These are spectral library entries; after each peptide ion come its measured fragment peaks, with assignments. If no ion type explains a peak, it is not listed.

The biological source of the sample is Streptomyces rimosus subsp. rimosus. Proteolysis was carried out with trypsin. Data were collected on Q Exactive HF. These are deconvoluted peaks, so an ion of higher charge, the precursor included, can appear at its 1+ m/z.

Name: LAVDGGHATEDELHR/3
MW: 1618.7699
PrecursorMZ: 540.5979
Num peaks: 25
157.13 96 a2
175.12 70 y1
185.13 63 b2
209.10 9 int. HA
223.16 9 int. LH-CO
251.15 8 int. LH
252.11 10 int. GGH
266.13 14 int. GHA
312.18 14 y2
323.15 9 int. GGHA
367.14 12 int. DGGH
425.26 7 y3
798.37 21 y6
899.42 85 y7
970.46 90 y8
1089.52 12 y9-H2O
1107.53 51 y9
1203.55 10 y11-H2O
1221.57 53 y11
1318.59 31 y12-H2O
1336.59 100 y12
1417.65 21 y13-H2O
1435.65 66 y13
1488.69 11 y14-H2O
1506.69 55 y14
Reliability: 0.99

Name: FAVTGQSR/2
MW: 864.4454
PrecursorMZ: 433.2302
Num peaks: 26
72.08 51 Imm-V
74.06 3 Imm-T
84.05 3 Imm-Q-NH3
101.07 7 Imm-Q
112.09 3 Imm-R-NH3
120.08 100 Imm-F
143.12 5 int. AV-CO
158.09 2 y1-NH3
159.08 2 int. TG
171.11 2 int. AV
173.13 4 int. VT-CO
175.12 13 y1
191.12 45 a2
201.12 10 int. VT
219.11 44 b2
245.12 3 y2-NH3
262.15 2 y2
287.14 2 int. TGQ
447.23 24 y4
530.28 2 y5-H2O
531.25 2 y5-NH3
548.28 57 y5
629.34 4 y6-H2O
647.35 45 y6
700.38 3 y7-H2O
718.39 18 y7
Reliability: 0.99

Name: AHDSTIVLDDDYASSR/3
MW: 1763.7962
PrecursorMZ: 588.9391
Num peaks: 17
136.08 53 Imm-Y
158.09 17 y1-NH3
175.12 100 y1
191.09 18 b2-H2O
209.10 22 b2
349.18 38 y3
420.22 49 y4
494.20 36 b5-H2O
512.21 21 b5
583.28 70 y5
607.29 46 b6-H2O
625.30 64 b6
698.31 39 y6
724.37 43 b7
813.34 38 y7
928.36 88 y8
1041.46 40 y9
Reliability: 0.99

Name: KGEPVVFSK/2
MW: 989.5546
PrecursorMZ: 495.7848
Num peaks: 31
70.07 21 Imm-P
72.08 24 Imm-V
84.05 3 Imm-E-H2O
84.08 100 Imm-K-NH3
101.11 10 a1
102.06 5 Imm-E
120.08 16 Imm-F
129.10 53 y1-H2O
130.09 12 y1-NH3
147.11 23 y1
169.10 6 b2-NH3
169.13 11 int. PV-CO
186.12 4 b2
197.13 10 int. PV
216.14 7 y2-H2O
234.15 22 y2
296.20 11 int. PVV
297.16 4 b3-H2O
298.14 7 b3-NH3
315.17 11 b3
381.21 23 y3
383.19 6 int. GEPV
443.27 4 int. PVVF
480.28 10 y4
511.29 6 b5
530.30 4 int. PVVFS
610.36 11 b6
676.40 25 y6
757.42 5 b7
844.46 3 b8
862.47 20 y8
Reliability: 0.99